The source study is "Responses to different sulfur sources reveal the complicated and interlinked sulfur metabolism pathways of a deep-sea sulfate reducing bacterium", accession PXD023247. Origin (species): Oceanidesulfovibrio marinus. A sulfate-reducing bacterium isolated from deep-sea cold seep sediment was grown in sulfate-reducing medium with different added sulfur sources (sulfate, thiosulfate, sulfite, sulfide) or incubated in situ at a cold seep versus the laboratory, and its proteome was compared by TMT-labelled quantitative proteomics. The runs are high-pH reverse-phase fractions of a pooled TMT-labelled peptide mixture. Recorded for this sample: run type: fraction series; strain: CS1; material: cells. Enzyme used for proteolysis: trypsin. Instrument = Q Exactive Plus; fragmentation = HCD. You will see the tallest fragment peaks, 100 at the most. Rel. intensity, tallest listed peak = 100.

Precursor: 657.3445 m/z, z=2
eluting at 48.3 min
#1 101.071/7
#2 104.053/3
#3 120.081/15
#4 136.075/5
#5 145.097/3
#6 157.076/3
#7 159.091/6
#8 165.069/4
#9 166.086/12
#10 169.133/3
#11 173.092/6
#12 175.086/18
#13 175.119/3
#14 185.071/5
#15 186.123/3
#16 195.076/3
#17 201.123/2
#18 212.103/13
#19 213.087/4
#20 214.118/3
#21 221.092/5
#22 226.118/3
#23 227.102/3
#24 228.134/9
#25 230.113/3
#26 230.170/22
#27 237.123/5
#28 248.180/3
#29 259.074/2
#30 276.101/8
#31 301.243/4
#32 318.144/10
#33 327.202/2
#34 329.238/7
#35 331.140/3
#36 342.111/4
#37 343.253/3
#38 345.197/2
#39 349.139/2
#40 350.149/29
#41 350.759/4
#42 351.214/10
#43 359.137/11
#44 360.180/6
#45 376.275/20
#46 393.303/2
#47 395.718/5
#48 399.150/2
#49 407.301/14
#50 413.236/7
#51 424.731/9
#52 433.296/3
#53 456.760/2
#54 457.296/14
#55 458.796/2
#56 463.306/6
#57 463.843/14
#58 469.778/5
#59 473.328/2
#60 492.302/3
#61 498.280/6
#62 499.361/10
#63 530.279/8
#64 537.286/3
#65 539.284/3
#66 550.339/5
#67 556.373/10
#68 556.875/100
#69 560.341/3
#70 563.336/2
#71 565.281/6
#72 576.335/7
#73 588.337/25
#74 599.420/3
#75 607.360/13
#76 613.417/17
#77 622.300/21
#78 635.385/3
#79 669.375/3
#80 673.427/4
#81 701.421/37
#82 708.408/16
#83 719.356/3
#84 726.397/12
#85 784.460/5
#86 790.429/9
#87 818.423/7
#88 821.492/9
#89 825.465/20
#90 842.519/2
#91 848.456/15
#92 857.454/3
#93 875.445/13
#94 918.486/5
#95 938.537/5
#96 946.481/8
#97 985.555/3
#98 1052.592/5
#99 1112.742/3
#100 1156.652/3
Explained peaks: y1 +F at 166.086 | y2 +A at 237.123 | b1 +[TMT6plex]-I at 343.253 | b2 +N at 457.296 | b3 +M at 588.337 | b4 +I at 701.421 | b5 +M[Oxidation] at 848.456 | b5-CH4SO at 784.460 | a3 at 560.341 | a4 at 673.427 | imm. Q at 101.071 | imm. M at 104.053 | imm. F at 120.081 | whole tag at 230.170
Peptide call: [TMT6plex]-INMIM[Oxidation]QTAF (confidence 99%)
Elemental formula: C55[13C]4H97N12[15N]O16S2
Calculated monoisotopic mass: 1312.6722 Da
Error: +1.7 ppm
Bonds covered: 7 of 8
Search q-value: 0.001
From protein: Pyruvate:ferredoxin oxidoreductase (nifJ, A0ABX6NC80)
Residues: 556-564
Species: Oceanidesulfovibrio marinus
Cleavage: one end was not made by the enzyme